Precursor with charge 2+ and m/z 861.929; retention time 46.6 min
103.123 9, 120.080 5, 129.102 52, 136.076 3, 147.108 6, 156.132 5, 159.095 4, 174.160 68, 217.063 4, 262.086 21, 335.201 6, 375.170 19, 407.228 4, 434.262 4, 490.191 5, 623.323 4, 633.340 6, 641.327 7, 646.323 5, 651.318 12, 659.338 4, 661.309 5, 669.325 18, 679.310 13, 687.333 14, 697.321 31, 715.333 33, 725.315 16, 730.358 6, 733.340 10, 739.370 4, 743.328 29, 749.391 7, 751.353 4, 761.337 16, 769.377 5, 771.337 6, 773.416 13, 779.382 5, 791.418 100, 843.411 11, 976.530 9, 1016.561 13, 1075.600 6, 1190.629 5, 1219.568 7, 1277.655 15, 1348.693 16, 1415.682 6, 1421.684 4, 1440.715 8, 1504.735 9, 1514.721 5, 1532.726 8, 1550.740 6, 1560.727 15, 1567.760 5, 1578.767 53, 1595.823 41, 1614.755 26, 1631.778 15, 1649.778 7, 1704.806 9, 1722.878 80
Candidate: M(ox)NLASDVNLDSLVTSK, probable
Monoisotopic mass: 1721.8506 Da
Backbone bonds with an ion: 7 of 15
Order taken from the database: M1-N2, N8-L12, V13-K16
Labelled peaks:
y4: 434.262
y9: 976.530
y10 +V: 1075.600
y11 +D: 1190.629
y12 +S: 1277.655
y13 +A: 1348.693
b2 +M(ox)N: 262.086
b3 +L: 375.170
y1-18: 129.102

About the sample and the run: Cleavage enzyme: trypsin.